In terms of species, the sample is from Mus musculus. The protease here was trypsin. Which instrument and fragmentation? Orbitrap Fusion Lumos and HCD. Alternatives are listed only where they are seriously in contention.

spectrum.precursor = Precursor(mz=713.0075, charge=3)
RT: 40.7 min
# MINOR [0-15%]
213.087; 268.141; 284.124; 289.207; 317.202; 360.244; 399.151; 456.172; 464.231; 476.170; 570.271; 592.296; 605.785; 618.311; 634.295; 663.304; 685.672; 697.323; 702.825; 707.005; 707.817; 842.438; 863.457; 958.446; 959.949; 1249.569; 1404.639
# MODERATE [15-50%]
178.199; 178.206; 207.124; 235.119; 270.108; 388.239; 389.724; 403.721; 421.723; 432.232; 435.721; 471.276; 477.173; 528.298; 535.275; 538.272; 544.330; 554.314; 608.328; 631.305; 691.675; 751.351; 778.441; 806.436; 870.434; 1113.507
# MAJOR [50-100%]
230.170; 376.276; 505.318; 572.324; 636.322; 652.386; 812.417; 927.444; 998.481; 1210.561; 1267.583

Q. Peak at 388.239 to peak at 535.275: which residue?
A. That is a gap of 147.036, so it matches methionine (M) with oxidation (residue mass 147.035).

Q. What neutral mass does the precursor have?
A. 2136.001 Da, where the mass equals 3 times (m/z − 1.00728).

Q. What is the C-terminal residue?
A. K = lysine.

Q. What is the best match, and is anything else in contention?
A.
1. [TMT6plex]-SAM[Oxidation]TPHGPDADC[Carbamidomethyl]FEK[TMT6plex]	99%

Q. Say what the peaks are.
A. 207.124 int. PH-CO, 213.087 int. PD, 230.170 intact tag, 235.119 int. PH, 270.108 int. GPD, 284.124 int. PDA, 289.207 a1, 317.202 b1, 360.244 a2, 376.276 y1, 388.239 b2, 399.151 int. PDAD, 435.721 b6²⁺, 464.231 b7²⁺, 471.276 b3-CH4SO, 505.318 y2, 535.275 b3, 570.271 b9²⁺, 572.324 b4-CH4SO, 605.785 b10²⁺, 608.328 a4, 618.311 b4-H2O, 634.295 y9²⁺, 636.322 b4, 652.386 y3, 663.304 b11²⁺, 691.675 precursor-CH4SO³⁺, 702.825 y10²⁺, 707.005 precursor-H2O³⁺, 751.351 y11²⁺, 806.436 b6-CH4SO, 812.417 y4, 842.438 a6, 863.457 b7-CH4SO, 870.434 b6, 998.481 y6, 1113.507 y7, 1210.561 b10, 1249.569 y9-H2O, 1267.583 y9, 1404.639 y10

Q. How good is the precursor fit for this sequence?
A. Calc. m/z 713.0080, error -0.7 ppm.

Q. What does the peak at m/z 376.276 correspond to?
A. The m/z 376.276 peak is y1, meaning the last residue (K), charge 1+.